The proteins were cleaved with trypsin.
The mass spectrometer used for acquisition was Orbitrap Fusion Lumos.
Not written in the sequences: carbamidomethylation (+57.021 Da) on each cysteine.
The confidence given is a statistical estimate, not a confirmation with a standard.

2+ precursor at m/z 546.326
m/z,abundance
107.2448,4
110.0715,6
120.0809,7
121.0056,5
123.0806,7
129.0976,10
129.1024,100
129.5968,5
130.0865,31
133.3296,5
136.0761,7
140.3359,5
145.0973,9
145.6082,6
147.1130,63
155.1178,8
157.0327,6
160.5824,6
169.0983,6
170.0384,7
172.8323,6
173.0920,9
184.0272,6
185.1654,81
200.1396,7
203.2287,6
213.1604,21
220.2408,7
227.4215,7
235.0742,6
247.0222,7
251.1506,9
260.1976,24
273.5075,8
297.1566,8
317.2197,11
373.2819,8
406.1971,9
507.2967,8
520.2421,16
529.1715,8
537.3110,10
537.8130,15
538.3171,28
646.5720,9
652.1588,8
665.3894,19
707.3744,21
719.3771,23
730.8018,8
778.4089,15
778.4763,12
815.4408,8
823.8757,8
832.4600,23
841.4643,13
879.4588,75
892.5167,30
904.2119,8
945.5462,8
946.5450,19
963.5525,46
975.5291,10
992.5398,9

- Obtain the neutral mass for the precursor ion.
  It comes to 1090.637 Da, via (m/z − 1.00728) × 2.

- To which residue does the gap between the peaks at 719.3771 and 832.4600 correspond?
  A gap of 113.0829 fits leucine or isoleucine (L/I), residue mass 113.0841.

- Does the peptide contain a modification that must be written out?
  Negative.

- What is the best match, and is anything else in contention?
  1. KANIYELLK 0.99

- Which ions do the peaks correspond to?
  129.1024 y1-H2O | 147.1130 y1 | 963.5525 y8 | 130.0865 y1-NH3 | 892.5167 y7 | 260.1976 y2 | 832.4600 b7 | 719.3771 b6 | 665.3894 y5 | 520.2421 NIYE internal | 537.8130 p-NH3++ | 778.4763 y6 | 406.1971 IYE internal | 945.5462 b8 | 815.4408 b7-NH3 | 297.1566 b3-NH3 | 373.2819 y3 | 136.0761 imm Y | 200.1396 b2
Another precursor seems to contribute: VITAFNEGLK, 2+, precursor 546.31. Ions: 213.1604 b2 | 317.2197 y3 | 707.3744 y6 | 778.4089 y7 | 879.4588 y8 | 992.5398 y9